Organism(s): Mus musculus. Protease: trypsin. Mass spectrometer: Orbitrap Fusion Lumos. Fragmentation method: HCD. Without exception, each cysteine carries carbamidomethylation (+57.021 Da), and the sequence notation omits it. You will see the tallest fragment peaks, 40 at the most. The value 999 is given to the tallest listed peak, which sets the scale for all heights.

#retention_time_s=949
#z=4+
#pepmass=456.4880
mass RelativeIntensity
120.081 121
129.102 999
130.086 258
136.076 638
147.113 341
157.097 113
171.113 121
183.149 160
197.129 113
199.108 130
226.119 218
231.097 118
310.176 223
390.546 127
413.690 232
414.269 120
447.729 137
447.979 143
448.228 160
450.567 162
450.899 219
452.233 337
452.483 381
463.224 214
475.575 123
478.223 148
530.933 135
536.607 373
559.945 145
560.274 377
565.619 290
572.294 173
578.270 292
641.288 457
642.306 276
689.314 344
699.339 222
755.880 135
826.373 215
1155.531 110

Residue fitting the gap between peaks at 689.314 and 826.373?
Spacing 137.059 -> histidine (H), residue mass 137.059.

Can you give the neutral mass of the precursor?
1821.923 Da, from (m/z − 1.00728) × 4.

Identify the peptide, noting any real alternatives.
KSPLNKTEVHESYYK
How sure: almost certain

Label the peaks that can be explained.
147.11 y1, 310.18 y2, 560.27 y4, 689.31 y5, 826.37 y6, 413.69 y6 2+, 463.22 y7 2+, 1155.53 y9, 578.27 y9 2+, 699.34 y11 2+, 755.88 y12 2+, 536.61 y13 3+, 565.62 y14 3+, 157.10 b3 2+, 129.10 y1-H2O, 130.09 y1-NH3, 199.11 b2-NH3, 452.23 precursor-NH3 4+, 231.10 internal TE, 136.08 Y immonium, 452.48 precursor-NH3 4+ 13C

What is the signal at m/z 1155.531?
m/z 1155.531 corresponds to y9, i.e. the last 9 residues (TEVHESYYK), charge 1+.